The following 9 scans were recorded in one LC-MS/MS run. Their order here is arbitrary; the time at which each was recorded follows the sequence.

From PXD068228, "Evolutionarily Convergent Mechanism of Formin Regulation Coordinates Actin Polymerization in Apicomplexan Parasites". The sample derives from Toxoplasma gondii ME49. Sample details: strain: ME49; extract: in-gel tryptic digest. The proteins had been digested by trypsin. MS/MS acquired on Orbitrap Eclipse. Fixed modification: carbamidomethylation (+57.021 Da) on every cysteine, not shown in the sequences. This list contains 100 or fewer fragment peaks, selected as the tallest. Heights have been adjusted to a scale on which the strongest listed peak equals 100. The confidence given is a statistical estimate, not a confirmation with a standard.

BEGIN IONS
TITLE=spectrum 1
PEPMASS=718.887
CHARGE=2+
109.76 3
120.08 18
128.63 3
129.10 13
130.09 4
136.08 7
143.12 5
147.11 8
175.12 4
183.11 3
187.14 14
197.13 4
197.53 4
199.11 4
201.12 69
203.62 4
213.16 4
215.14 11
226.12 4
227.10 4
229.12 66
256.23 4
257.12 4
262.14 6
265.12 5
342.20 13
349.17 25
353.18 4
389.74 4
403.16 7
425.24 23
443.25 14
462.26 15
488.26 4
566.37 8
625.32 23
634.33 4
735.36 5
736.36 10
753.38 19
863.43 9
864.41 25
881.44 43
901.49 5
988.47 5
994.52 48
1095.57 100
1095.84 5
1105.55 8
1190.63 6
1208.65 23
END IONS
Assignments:
  147.11 y1
  262.14 y2
  349.17 y3
  462.26 y4
  625.32 y5
  753.38 y6
  881.44 y7
  994.52 y8
  1095.57 y9
  1208.65 y10
  229.12 b2
  342.20 b3
  443.25 b4
  129.10 y1-18
  130.09 y1-17
  735.36 y6-18
  736.36 y6-17
  863.43 y7-18
  864.41 y7-17
  425.24 b4-18
  201.12 a2
  187.14 internal LT-28
  197.13 internal LT-18
  215.14 internal LT
  257.12 internal QQ
  136.08 imm(Y)
Best match: DLLTLQQYLSDK (0.99)
Retention time: 92.4 min

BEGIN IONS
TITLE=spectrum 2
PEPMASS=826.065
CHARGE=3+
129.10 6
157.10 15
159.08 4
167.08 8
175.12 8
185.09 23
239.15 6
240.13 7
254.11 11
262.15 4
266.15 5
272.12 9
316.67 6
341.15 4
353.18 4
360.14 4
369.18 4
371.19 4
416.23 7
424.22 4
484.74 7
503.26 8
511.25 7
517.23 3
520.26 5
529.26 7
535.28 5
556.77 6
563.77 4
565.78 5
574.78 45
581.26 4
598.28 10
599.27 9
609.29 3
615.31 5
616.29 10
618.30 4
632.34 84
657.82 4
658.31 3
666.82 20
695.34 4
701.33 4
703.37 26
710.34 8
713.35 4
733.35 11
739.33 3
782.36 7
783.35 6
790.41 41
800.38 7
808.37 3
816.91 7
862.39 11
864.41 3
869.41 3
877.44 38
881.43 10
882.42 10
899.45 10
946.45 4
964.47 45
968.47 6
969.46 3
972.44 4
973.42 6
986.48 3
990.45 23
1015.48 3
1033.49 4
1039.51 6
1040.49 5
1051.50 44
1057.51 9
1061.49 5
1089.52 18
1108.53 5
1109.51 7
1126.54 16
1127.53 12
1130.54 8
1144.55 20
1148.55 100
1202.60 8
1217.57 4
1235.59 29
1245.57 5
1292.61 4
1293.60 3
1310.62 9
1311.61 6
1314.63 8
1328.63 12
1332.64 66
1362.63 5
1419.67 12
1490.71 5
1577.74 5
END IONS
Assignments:
  175.12 y1
  262.15 y2
  535.28 y5
  632.34 y6
  316.67 y6^2+
  703.37 y7
  790.41 y8
  877.44 y9
  964.47 y10
  1051.50 y11
  1148.55 y12
  574.78 y12^2+
  1235.59 y13
  618.30 y13^2+
  1332.64 y14
  666.82 y14^2+
  1419.67 y15
  710.34 y15^2+
  1490.71 y16
  1577.74 y17
  882.42 y19^2+
  616.29 b5
  713.35 b6
  800.38 b7
  899.45 b8
  986.48 b9
  1057.51 b10
  529.26 b10^2+
  1144.55 b11
  1328.63 b13
  615.31 y6-17
  1033.49 y11-18
  1130.54 y12-18
  565.78 y12-18^2+
  1217.57 y13-18
  609.29 y13-18^2+
  1314.63 y14-18
  657.82 y14-18^2+
  658.31 y14-17^2+
  701.33 y15-18^2+
  239.15 b2-18
  240.13 b2-17
  598.28 b5-18
  599.27 b5-17
  695.34 b6-18
  782.36 b7-18
  783.35 b7-17
  881.43 b8-18
  968.47 b9-18
  969.46 b9-17
  484.74 b9-18^2+
  1039.51 b10-18
  1040.49 b10-17
  520.26 b10-18^2+
  1126.54 b11-18
  1127.53 b11-17
  563.77 b11-18^2+
  1310.62 b13-18
  1311.61 b13-17
  157.10 internal PS-28
  159.08 internal SA
  167.08 internal PS-18
  185.09 internal PS
  254.11 internal SPS-18
  272.12 internal SPS
  360.14 internal TEE
  369.18 internal SPSP
  371.19 internal PSVS
  517.23 internal PSSSSA
Best match: QKTEEPSVSASPSPSSSSAPSSVSR (0.99)
Retention time: 28.8 min

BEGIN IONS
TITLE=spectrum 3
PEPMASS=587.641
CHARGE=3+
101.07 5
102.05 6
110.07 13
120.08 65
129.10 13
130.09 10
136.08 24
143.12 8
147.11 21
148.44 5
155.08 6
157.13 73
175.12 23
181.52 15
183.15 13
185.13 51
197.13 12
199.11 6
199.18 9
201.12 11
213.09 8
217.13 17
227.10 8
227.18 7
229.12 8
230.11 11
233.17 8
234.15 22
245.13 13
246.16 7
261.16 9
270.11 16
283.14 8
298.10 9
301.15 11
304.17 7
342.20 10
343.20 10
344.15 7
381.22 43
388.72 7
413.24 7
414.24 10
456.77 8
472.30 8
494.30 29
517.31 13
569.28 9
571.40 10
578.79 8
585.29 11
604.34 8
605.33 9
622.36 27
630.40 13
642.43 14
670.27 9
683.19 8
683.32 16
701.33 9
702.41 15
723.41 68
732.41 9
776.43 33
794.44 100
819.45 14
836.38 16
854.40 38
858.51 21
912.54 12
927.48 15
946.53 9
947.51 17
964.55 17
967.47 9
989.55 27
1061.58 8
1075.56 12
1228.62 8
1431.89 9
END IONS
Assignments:
  147.11 y1
  234.15 y2
  381.22 y3
  494.30 y4
  622.36 y5
  723.41 y6
  794.44 y7
  964.55 y9
  185.13 b2
  413.24 b4
  585.29 b6
  854.40 b9
  967.47 b10
  129.10 y1-18
  130.09 y1-17
  604.34 y5-18
  605.33 y5-17
  776.43 y7-18
  388.72 y7-18^2+
  946.53 y9-18
  947.51 y9-17
  836.38 b9-18
  157.13 a2
  155.08 internal GP
  199.18 internal LL-28
  201.12 internal LD-28
  213.09 internal PD
  227.18 internal LL
  229.12 internal LD
  230.11 internal TQ
  233.17 internal IF-28
  261.16 internal IF
  270.11 internal DGP
  283.14 internal ATQ-18
  301.15 internal ATQ
  342.20 internal LLD
  343.20 internal TQI
  344.15 internal LDD
  414.24 internal LATQ
  101.07 imm(Q)
  120.08 imm(F)
Best match: ALLDDGPDGLATQIFSK (0.99)
Retention time: 95.9 min

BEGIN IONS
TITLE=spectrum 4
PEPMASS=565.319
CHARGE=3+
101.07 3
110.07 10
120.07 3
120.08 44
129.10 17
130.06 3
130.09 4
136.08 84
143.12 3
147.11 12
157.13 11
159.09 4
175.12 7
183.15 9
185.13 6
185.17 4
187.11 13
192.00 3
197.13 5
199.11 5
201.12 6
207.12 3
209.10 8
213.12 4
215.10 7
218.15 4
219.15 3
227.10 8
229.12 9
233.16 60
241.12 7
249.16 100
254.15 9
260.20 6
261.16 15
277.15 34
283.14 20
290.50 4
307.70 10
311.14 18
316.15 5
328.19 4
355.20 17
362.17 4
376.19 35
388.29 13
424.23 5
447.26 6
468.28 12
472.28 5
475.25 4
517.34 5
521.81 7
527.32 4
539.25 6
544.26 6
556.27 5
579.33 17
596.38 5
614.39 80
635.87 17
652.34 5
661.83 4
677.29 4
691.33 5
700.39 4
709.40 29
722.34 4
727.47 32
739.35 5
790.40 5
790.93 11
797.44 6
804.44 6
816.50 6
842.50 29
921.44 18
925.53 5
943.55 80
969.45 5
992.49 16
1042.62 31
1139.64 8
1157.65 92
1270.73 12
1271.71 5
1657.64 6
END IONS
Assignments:
  147.11 y1
  260.20 y2
  388.29 y3
  517.34 y4
  614.39 y5
  307.70 y5^2+
  727.47 y6
  842.50 y7
  943.55 y8
  472.28 y8^2+
  1042.62 y9
  521.81 y9^2+
  1157.65 y10
  579.33 y10^2+
  1270.73 y11
  635.87 y11^2+
  709.40 y12^2+
  790.93 y13^2+
  277.15 b2
  424.23 b3
  652.34 b5
  129.10 y1-18
  130.09 y1-17
  596.38 y5-18
  925.53 y8-18
  1139.64 y10-18
  249.16 a2
  187.11 internal DV-28
  199.11 internal PE-28
  201.12 internal VT
  215.10 internal DV
  227.10 internal PE
  229.12 internal ID
  233.16 internal FI-28
  261.16 internal FI
  283.14 internal YF-28
  311.14 internal YF
  316.15 internal DVT
  328.19 internal IDV
  355.20 internal PEK
  376.19 internal FID
  468.28 internal LPEK
  539.25 internal YFID
  120.08 imm(F)
  136.08 imm(Y)
Best match: LYFIDVTDLPEKLK (0.99)
Retention time: 93.1 min

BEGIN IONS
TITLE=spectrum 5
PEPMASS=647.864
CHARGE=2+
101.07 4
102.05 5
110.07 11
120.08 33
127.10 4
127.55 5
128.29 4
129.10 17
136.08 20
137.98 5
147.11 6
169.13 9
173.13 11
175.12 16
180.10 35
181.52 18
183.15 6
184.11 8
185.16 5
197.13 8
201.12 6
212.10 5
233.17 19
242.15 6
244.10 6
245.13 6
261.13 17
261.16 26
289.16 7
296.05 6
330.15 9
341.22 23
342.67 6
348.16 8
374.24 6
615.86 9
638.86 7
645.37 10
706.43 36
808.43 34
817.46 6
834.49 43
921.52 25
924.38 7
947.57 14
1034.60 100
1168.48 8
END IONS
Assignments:
  175.12 y1
  706.43 y6
  834.49 y7
  947.57 y8
  1034.60 y9
  261.13 b2
  348.16 b3
  817.46 y7-17
  197.13 b2-64
  330.15 b3-18
  615.86 precursor-64^2+
  638.86 precursor-18^2+
  173.13 internal SL-28
  201.12 internal SL
  233.17 internal FL-28
  242.15 internal LQ
  261.16 internal FL
  374.24 internal FLL
  101.07 imm(Q)
  120.08 imm(F)
Best match: LM(+15.99)SLQSFLLAR (0.99)
Retention time: 86.3 min

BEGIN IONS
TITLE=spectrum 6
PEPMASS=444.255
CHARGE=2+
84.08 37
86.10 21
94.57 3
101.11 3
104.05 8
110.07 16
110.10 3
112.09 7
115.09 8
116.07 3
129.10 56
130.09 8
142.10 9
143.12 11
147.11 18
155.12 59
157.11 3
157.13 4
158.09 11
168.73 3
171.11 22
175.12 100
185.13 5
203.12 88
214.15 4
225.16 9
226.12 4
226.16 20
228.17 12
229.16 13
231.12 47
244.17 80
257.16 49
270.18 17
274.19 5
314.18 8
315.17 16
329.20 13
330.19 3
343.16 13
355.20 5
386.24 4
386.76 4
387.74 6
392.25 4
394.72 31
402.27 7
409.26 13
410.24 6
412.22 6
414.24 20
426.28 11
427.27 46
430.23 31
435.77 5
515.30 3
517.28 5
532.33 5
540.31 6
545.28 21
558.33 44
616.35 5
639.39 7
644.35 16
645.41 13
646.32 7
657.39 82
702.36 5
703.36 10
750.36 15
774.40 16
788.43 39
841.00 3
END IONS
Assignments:
  147.11 y1
  244.17 y2
  430.23 y4
  558.33 y5
  657.39 y6
  329.20 y6^2+
  788.43 y7
  394.72 y7^2+
  231.12 b2
  330.19 b3
  515.30 b5
  644.35 b6
  129.10 y1-18
  130.09 y1-17
  226.16 y2-18
  355.20 y3-18
  412.22 y4-18
  540.31 y5-18
  639.39 y6-18
  203.12 a2
  616.35 a6
  228.17 internal VK
  315.17 internal KGE
  414.24 internal VKGE
  84.08 imm(K-17)
  101.11 imm(K)
  104.05 imm(M)
Best match: VMVKGEPK (0.99)
Retention time: 12.5 min

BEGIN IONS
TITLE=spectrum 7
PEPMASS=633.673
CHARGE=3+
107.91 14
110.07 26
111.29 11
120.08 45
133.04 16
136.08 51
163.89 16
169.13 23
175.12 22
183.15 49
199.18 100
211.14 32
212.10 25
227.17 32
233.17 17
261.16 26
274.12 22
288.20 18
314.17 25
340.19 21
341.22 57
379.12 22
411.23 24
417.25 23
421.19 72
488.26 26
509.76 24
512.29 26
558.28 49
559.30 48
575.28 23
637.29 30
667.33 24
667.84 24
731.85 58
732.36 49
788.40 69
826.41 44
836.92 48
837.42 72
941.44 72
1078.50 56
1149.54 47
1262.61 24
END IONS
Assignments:
  175.12 y1
  288.20 y2
  417.25 y3
  826.41 y6
  941.44 y7
  1078.50 y8
  1149.54 y9
  1262.61 y10
  667.33 y11^2+
  731.85 y12^2+
  788.40 y13^2+
  836.92 y14^2+
  558.28 y14^3+
  227.17 b2
  199.18 a2
  183.15 internal LP-28
  211.14 internal LP
  314.17 internal LEA
  340.19 internal PLE
  411.23 internal PLEA
  110.07 imm(H)
  120.08 imm(F)
  667.84 y11^2+ isotope
  837.42 y14^2+ isotope
Best match: LLPLEALAHDFFDELR (0.99)
Retention time: 111.7 min

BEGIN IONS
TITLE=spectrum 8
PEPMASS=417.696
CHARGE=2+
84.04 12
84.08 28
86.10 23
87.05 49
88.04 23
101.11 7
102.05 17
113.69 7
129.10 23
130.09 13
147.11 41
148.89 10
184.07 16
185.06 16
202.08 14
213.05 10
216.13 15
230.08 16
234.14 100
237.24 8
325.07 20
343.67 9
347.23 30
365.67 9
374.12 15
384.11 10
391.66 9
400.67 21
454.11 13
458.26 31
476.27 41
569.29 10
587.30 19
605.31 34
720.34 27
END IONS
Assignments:
  147.11 y1
  234.14 y2
  347.23 y3
  476.27 y4
  605.31 y5
  720.34 y6
  230.08 b2
  129.10 y1-18
  130.09 y1-17
  216.13 y2-18
  458.26 y4-18
  587.30 y5-18
  213.05 b2-17
  87.05 a1
  202.08 a2
  374.12 internal DEE
  84.04 imm(E-18)
  84.08 imm(K-17)
  86.10 imm(L/I)
  88.04 imm(D)
  101.11 imm(K)
  102.05 imm(E)
Best match: NDEELSK (0.99)
Retention time: 6.6 min

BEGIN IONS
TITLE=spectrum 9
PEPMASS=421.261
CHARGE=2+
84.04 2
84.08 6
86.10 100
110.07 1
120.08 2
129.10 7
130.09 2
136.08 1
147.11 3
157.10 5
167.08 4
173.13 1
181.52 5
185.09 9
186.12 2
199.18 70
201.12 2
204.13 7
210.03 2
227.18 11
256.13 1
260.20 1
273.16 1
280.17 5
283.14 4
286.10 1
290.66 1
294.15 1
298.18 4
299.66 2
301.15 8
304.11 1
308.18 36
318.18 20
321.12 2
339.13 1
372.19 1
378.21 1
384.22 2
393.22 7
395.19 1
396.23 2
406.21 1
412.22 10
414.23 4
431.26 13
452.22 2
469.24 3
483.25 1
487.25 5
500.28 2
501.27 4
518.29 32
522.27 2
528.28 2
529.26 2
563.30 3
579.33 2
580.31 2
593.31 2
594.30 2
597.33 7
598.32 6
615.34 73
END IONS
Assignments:
  147.11 y1
  204.13 y2
  318.18 y3
  431.26 y4
  518.29 y5
  615.34 y6
  308.18 y6^2+
  227.18 b2
  129.10 y1-18
  130.09 y1-17
  186.12 y2-18
  301.15 y3-17
  414.23 y4-17
  500.28 y5-18
  501.27 y5-17
  597.33 y6-18
  598.32 y6-17
  299.66 y6-17^2+
  199.18 a2
  157.10 internal PS-28
  167.08 internal PS-18
  173.13 internal SL-28
  185.09 internal PS
  201.12 internal SL
  280.17 internal IPS-18
  298.18 internal IPS
  372.19 internal SLNG
  412.22 internal PSLN
  469.24 internal PSLNG
  84.08 imm(K-17)
  86.10 imm(L/I)
Best match: IIPSLNGK (0.99)
Retention time: 34.9 min